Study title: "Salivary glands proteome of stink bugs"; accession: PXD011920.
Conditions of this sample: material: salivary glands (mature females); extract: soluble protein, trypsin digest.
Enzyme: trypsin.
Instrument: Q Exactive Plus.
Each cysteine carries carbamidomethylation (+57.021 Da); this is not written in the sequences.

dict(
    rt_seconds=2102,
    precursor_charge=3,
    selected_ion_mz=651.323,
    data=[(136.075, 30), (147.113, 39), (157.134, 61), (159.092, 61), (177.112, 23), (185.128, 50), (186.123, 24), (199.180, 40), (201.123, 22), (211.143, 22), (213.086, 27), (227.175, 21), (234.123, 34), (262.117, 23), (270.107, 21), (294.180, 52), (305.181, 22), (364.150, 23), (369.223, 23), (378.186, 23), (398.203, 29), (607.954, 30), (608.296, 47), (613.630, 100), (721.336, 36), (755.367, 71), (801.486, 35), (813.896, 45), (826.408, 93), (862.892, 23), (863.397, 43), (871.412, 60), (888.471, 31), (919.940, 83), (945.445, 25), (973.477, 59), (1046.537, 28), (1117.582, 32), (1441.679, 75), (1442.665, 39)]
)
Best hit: IPDGKPENQFAFNAEFK, 0.99
Modified residues: none | Molecular formula: C90H130N22O27 | Intensity explained: 63% | Bond coverage: 10 of 16 | Residues whose order the peaks leave open: G4-K5, P6-Q9, N13-E15
Assignments:
mz,ion
613.630,y16+++
826.408,y7+
919.940,y16++
1441.679,y12+
755.367,y6+
871.412,y15++
973.477,y8+
294.180,y2+
608.296,y5+
813.896,y14++
863.397,y15-NH3++ 13C
147.113,y1+
721.336,y12++
234.123,int. FN-CO
398.203,int. PDGK
213.086,int. PD
186.123,int. GK
262.117,int. FN
378.186,y6++
862.892,y15-NH3++
211.143,b2+
270.107,int. PDG